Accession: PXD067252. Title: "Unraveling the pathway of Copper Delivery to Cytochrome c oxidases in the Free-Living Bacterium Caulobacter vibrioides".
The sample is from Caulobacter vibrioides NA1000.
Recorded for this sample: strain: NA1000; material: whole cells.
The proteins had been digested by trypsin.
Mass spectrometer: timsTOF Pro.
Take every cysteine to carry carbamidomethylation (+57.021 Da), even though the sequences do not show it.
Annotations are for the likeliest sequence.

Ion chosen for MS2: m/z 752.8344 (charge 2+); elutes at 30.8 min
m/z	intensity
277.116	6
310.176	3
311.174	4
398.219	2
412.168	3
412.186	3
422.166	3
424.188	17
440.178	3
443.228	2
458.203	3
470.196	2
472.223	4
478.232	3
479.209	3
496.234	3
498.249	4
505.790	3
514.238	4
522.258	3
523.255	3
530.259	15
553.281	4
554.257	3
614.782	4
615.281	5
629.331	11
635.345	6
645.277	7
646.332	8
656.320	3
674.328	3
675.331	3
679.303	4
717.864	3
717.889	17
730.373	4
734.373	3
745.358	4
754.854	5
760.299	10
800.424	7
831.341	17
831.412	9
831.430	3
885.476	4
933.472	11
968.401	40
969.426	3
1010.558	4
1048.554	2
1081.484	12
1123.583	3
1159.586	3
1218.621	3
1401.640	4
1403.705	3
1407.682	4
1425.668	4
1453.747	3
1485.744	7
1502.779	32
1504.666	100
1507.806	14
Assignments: 277.116 b2, 398.219 internal-FLH, 424.188 b3, 496.234 y4-H2O, 514.238 y4, 614.782 y10^2, 615.281 y10^2 isotope, 645.277 y5, 646.332 a5, 656.320 b5-H2O, 674.328 b5, 679.303 y11^2, 745.358 b6, 760.299 y6, 831.341 y7, 968.401 y8, 1081.484 y9, 1504.666 precursor
Suggested sequence: FEFLHADMHSDR, firm
Modified residues: none
Formula: C66H93N19O20S
Mass error: -1.5 ppm
Intensity explained: 50%
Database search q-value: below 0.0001
Protein match: Methyltransferase (CCNA_01978, A0A0H3C980)
Protein positions: 131-142
Species: Caulobacter vibrioides
Observed mass: 1503.654 Da
Probably co-isolated: VGEGNLTTTVGYYK [z=2] - 310.176 y2, 530.259 y4, 629.331 y5, 730.373 y6, 831.430 y7